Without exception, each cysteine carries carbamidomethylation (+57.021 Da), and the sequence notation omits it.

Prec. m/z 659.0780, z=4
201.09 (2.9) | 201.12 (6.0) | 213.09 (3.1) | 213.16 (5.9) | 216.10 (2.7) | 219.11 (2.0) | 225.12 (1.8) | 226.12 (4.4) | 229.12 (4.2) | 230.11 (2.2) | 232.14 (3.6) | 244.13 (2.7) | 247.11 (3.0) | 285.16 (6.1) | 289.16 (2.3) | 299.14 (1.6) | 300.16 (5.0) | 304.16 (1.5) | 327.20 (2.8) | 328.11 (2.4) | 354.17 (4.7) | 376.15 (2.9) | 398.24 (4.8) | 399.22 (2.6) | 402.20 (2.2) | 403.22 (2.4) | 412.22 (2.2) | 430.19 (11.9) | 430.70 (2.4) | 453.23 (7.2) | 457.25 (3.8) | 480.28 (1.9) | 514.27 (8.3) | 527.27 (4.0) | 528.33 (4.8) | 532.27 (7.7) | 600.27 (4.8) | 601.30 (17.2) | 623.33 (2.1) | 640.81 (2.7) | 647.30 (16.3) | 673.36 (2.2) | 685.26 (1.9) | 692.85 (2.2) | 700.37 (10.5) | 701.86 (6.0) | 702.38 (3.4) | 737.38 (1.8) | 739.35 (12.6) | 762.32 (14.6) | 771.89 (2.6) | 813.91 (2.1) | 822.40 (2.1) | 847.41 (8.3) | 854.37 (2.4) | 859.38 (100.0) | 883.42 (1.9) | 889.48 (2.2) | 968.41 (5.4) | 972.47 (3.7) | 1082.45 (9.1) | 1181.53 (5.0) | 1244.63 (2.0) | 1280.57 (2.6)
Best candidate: DKGTGKEQSISITGASTLPN(deam)EEVDR - highly likely
Elemental formula: C108H181N31O45 | Monoisotopic mass: 2632.2828 Da | Precursor error: +0.0 ppm | Matched intensity: 52% | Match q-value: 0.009 | From protein: Chaperone protein DnaK (dnaK, A0ABT6F1E4) | Precursor neutral mass: 2632.283 Da
Fragment ions: 201.12 [internal-SI] | 213.09 [internal-PN(deam)] | 216.10 [internal-QS] | 226.12 [b2-H2O] | 229.12 [internal-EV] | 230.11 [b5++] | 244.13 [b2] | 285.16 [b6-H2O++] | 399.22 [internal-STLP] | 402.20 [b4] | 430.19 [y7++] | 647.30 [y5] | 673.36 [b13++] | 692.85 [b14-H2O++] | 701.86 [b14++] | 737.38 [b15++] | 762.32 [y6] | 771.89 [b16-H2O++] | 822.40 [b17-H2O++] | 859.38 [y7] | 972.47 [y8] | 1244.63 [b12]

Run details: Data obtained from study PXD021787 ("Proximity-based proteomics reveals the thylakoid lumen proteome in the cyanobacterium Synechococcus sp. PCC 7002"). Species in the dataset: Synechococcus sp. and Picosynechococcus sp. PCC 7002. Recorded for this sample: strain: PCC 7002; material: cells; medium: A+ medium, 37 °C, continuous light; treatment: biotin-phenol 2.5 mM 30 min then H2O2 10 mM 1 min (APEX2 labelling); extract: streptavidin enrichment of biotinylated proteins, on-bead trypsin digest. Protein digestion was performed with trypsin. Acquired on Q Exactive HF-X. Note that fragments of known charge are reported as if singly charged.